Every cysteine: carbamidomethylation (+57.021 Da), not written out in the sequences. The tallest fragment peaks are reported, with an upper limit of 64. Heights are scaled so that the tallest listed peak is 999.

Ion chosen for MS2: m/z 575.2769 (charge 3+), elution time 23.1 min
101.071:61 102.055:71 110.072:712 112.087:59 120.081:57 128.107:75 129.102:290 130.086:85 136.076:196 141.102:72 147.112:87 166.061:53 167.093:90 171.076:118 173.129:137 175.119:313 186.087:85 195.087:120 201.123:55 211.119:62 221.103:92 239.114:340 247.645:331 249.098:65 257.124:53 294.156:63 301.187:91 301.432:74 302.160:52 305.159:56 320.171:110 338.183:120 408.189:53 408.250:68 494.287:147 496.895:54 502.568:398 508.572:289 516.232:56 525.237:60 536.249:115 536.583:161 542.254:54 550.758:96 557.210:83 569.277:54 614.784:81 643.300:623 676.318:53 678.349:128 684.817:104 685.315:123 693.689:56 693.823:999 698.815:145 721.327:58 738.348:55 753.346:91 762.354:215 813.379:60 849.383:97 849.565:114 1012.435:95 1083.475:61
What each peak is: 175.119 [y1 +R] | 494.287 [y3 +YR] | 247.645 [y3^2] | 305.159 [y4^2 +D] | 738.348 [y5 +E] | 550.758 [y9^2] | 614.784 [y10^2 +Q] | 643.300 [y11^2 +G] | 693.823 [y12^2 +T] | 762.354 [y13^2 +H] | 508.572 [y13^3] | 542.254 [y14^3 +T] | 201.123 [b2 +VT] | 338.183 [b3 +H] | 721.327 [y5-NH3] | 849.383 [y7-NH3] | 684.817 [y12-H2O^2] | 685.315 [y12-NH3^2] | 753.346 [y13-H2O^2] | 320.171 [b3-H2O] | 173.129 [a2] | 569.277 [precursor-H2O^3] | 186.087 [int GQ] | 211.119 [int TH-CO] | 221.103 [int TH-H2O] | 239.114 [int TH] | 257.124 [int GQA] | 101.071 [imm(Q)] | 102.055 [imm(E)] | 110.072 [imm(H)] | 112.087 [imm(R-NH3)] | 136.076 [imm(Y)]
Suggested sequence: VTHTGQAYGAEDYRR
Certainty: 99%
Precursor mass error: +0.9 ppm | Explained intensity: 65% | Bond coverage: 10 of 14 | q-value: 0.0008 | Protein: NADH dehydrogenase [ubiquinone] iron-sulfur protein 6, mitochondrial (NDUFS6, F6XVS1) | Location: 172-186 | Organism: Equus caballus | Neutral mass: 1722.809 Da | Residues the ladder does not order: A7-A10, Y13-R14

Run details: Species sampled: Equus caballus. Conditions of this sample: material: embryo (conceptus). Protease for the digest: trypsin. Instrument = Q Exactive HF; fragmentation = HCD.